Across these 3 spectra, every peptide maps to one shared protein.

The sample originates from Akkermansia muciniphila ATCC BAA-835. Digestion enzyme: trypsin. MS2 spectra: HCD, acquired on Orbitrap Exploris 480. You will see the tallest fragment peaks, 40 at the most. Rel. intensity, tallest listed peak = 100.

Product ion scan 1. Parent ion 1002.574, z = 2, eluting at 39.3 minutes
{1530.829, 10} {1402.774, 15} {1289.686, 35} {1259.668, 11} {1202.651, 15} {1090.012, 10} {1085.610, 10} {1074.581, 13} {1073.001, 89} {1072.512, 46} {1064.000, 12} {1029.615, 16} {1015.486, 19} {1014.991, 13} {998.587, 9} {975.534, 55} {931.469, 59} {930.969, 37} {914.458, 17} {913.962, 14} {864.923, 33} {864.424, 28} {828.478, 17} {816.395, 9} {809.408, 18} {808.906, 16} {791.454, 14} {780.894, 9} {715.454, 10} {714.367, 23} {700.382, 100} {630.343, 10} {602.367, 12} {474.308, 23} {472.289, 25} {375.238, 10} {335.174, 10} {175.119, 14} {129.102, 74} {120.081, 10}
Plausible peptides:
1) VFKVQISGAVPSPLFVMGK (confidence 99%)
What each peak is: 120.08 = immonium F; 129.10 = y1-H2O; 335.17 = y3; 375.24 = b3; 474.31 = b4; 602.37 = b5; 715.45 = b6; 791.45 = y7; 975.53 = y9; 1029.62 = b10; 1202.65 = y12; 1289.69 = y13; 1402.77 = y14; 1530.83 = y15

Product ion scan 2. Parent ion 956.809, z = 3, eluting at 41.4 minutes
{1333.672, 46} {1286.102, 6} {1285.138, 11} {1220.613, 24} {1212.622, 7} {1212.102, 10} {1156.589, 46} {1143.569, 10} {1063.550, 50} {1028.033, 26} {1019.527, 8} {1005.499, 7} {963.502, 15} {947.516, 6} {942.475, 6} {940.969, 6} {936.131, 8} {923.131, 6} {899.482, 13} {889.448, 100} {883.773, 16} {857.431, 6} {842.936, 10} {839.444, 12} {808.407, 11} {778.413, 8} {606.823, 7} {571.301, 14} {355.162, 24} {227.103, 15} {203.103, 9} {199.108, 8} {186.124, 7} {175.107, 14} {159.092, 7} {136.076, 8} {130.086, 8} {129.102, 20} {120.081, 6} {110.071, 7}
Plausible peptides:
1) TTPEQWAEQLENTKAPWGEIRMPR (confidence 99%)
What each peak is: 159.09 = immonium W; 175.11 = a2; 199.11 = int. TP; 203.10 = b2; 227.10 = int. PE; 355.16 = int. PEQ; 571.30 = y9^2; 606.82 = y10^2; 778.41 = y13^2; 842.94 = y14^2; 889.45 = y22^3; 899.48 = y15^2; 923.13 = y23^3; 963.50 = y16^2; 1019.53 = y17-NH3^2; 1028.03 = y17^2; 1063.55 = y18^2; 1156.59 = y19^2; 1212.10 = y20-NH3^2; 1212.62 = y10; 1220.61 = y20^2; 1285.14 = y21^2; 1333.67 = y22^2

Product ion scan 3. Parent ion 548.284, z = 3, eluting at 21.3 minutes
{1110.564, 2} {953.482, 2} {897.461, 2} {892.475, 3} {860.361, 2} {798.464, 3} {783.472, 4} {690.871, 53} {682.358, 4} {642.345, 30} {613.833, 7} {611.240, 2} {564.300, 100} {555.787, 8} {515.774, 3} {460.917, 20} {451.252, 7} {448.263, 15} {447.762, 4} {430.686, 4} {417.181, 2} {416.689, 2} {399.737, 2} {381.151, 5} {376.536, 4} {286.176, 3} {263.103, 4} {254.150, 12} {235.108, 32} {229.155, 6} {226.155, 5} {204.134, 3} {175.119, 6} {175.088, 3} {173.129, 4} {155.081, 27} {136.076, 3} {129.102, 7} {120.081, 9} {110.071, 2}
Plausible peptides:
1) DFPGVPENGAQTVRR (confidence 99%)
What each peak is: 120.08 = immonium F; 155.08 = int. PG; 175.12 = y1; 235.11 = a2; 254.15 = int. PGV; 263.10 = b2; 417.18 = b4; 451.25 = y8^2; 460.92 = y13^3; 515.77 = y9^2; 555.79 = y10-NH3^2; 564.30 = y10^2; 613.83 = y11^2; 642.35 = y12^2; 682.36 = y13-NH3^2; 690.87 = y13^2; 1110.56 = y10-NH3

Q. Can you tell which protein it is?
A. Peptidase M60 domain-containing protein (Amuc_1514, B2ULE8).

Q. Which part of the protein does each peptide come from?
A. DFPGVPENGAQTVRR (254-268), VFKVQISGAVPSPLFVMGK (362-380), TTPEQWAEQLENTKAPWGEIRMPR (381-404).

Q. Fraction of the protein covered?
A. Together they cover 58 out of 660 residues (9%).